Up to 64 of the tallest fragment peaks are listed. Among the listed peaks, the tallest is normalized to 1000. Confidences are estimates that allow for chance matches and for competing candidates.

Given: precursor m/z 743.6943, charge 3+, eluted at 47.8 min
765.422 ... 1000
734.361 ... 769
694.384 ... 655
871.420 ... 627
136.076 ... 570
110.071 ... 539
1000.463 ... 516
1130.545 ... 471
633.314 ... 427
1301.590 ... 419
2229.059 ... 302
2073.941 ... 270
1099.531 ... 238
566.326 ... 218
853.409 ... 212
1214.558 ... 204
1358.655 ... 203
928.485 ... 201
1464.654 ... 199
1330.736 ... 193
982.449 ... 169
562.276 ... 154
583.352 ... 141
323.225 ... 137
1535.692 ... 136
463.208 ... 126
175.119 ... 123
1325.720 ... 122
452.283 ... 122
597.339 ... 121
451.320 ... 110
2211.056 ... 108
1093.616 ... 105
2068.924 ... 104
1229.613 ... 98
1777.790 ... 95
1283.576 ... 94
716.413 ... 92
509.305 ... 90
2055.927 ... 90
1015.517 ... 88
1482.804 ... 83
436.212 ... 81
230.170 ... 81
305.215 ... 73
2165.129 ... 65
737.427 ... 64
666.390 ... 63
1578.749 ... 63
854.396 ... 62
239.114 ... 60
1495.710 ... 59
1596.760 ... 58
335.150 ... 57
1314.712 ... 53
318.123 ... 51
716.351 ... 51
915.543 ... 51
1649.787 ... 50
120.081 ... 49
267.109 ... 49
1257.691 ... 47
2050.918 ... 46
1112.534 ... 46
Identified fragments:
| m/z | ion |
|---|---|
| 175.119 | y1 |
| 335.150 | y2 |
| 463.208 | y3 |
| 562.276 | y4 |
| 633.314 | y5 |
| 734.361 | y6 |
| 871.420 | y7 |
| 436.212 | y7 2+ |
| 1000.463 | y8 |
| 1099.531 | y9 |
| 1214.558 | y10 |
| 1301.590 | y11 |
| 1464.654 | y12 |
| 1535.692 | y13 |
| 1777.790 | y16 |
| 452.283 | b1 |
| 509.305 | b2 |
| 566.326 | b3 |
| 694.384 | b4 |
| 765.422 | b5 |
| 928.485 | b6 |
| 1015.517 | b7 |
| 1130.545 | b8 |
| 1229.613 | b9 |
| 1358.655 | b10 |
| 1495.710 | b11 |
| 1596.760 | b12 |
| 318.123 | y2-NH3 |
| 716.351 | y6-H2O |
| 853.409 | y7-H2O |
| 854.396 | y7-NH3 |
| 982.449 | y8-H2O |
| 1283.576 | y11-H2O |
| 1112.534 | b8-H2O |
| 1578.749 | b12-H2O |
| 1649.787 | b13-H2O |
| 666.390 | a4 |
| 737.427 | a5 |
| 2229.059 | prec |
| 239.114 | internal HT |
| 267.109 | internal EH |
| 110.071 | immonium H |
| 120.081 | immonium F |
| 136.076 | immonium Y |
| 305.215 | whole tag |
Putative IDs:
1. (+304.21)-FGGQAYSDVEHTAVQC(+57.02)R (prob. 99%)
Mods: a TMTpro tag on the N-terminus and carbamidomethylation on C16
Precursor mass error: +0.3 ppm
Intensity explained: 83%
Bonds covered: 16 of 16
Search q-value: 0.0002
Protein's organism: Rattus norvegicus
Measured neutral mass: 2228.061 Da
Order not fixed by the main ion series: none

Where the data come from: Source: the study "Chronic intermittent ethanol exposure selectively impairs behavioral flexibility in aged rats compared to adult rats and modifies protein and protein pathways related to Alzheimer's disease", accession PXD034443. The sample originates from Rattus norvegicus. Sample details: material: hippocampus; time: young adult (8 weeks old at start); tmt mix: ethanol gavage and water gavage rats; fraction: 21. The peptides come from proteins digested with trypsin. The measurements were made on Q Exactive HF.